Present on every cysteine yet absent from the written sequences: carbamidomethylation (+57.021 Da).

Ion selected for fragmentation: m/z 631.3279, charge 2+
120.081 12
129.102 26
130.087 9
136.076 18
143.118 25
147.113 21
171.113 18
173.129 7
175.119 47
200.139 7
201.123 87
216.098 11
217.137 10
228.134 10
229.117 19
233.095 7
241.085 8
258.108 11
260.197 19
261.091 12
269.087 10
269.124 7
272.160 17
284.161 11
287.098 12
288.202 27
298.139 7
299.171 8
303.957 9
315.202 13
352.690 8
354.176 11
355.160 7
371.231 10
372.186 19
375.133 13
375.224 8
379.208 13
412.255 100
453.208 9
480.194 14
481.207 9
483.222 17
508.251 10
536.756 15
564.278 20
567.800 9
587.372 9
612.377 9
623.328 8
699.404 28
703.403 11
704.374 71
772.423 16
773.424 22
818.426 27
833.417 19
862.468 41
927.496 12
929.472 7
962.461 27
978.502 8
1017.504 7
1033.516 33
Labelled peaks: 147.113 [y1 +K], 315.202 [y3 +PA], 412.255 [y4 +P], 612.377 [y6 +SL], 699.404 [y7 +S], 862.468 [y8 +Y], 287.098 [b4], 129.102 [y1-H2O], 130.087 [y1-NH3], 200.139 [y2-H2O], 201.123 [y2-NH3], 269.087 [b4-H2O], 228.134 [internal GGL], 136.076 [imm Y]
Interpretation: GDGGLYSSLPPAK
P(correct): 99%
Alternative assignments: -
Theoretical neutral mass: 1260.6350 Da
Mass error: +4.9 ppm
Explained intensity: 34%
Bond coverage: 7 of 12
Residues the ladder does not order: G1-G4, S8-L9, P11-A12

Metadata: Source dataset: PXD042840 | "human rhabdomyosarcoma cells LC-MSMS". The specimen is from Homo sapiens. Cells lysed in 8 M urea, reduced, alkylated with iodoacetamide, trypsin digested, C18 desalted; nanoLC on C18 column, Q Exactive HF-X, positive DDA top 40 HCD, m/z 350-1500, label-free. The sample: strain: RD cell line; EV-A71 strain H; material: cells; medium: DMEM with 2% FBS; treatment: EV-A71 infection + vehicle (PBS); dose: MOI 0.01; time: 24 h. Enzyme: trypsin. Spectra were acquired by HCD fragmentation.